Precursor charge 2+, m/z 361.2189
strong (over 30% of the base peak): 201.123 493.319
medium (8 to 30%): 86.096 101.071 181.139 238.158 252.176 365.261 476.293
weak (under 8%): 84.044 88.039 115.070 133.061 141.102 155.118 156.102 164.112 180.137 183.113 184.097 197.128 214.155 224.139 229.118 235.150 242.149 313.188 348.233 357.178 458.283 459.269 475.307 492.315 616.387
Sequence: DIGAIAR(+6), 0.85; DLGALAR(+6), 0.10
Modifications: a heavy SILAC label on R7
Molecular formula: C24[13C]6H54N10O10
Mass error: +0.9 ppm
Measured neutral mass: 720.423 Da
Residues whose order the peaks leave open: D1-I2, G3-A4
Fragment ions, taking the likeliest candidate: 201.123 a2 | 493.319 y5 | 365.261 y3 | 181.139 y1 | 476.293 y5-NH3 | 86.096 Imm-L/I | 252.176 y2 | 88.039 a1 | 229.118 b2 | 235.150 y2-NH3 | 164.112 y1-NH3 | 242.149 internal IGA | 313.188 internal GAIA | 357.178 b4 | 348.233 y3-NH3

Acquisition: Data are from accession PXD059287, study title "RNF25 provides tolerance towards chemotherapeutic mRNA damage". The sample derives from Homo sapiens. Recorded for this sample: strain: HAP1; material: cells; dose: 5 µM; time: 4 hours; extract: diGly (ubiquitin remnant) peptide enrichment. Digestion enzyme: trypsin. Instrument used: Q Exactive Plus. Fragmentation used: HCD.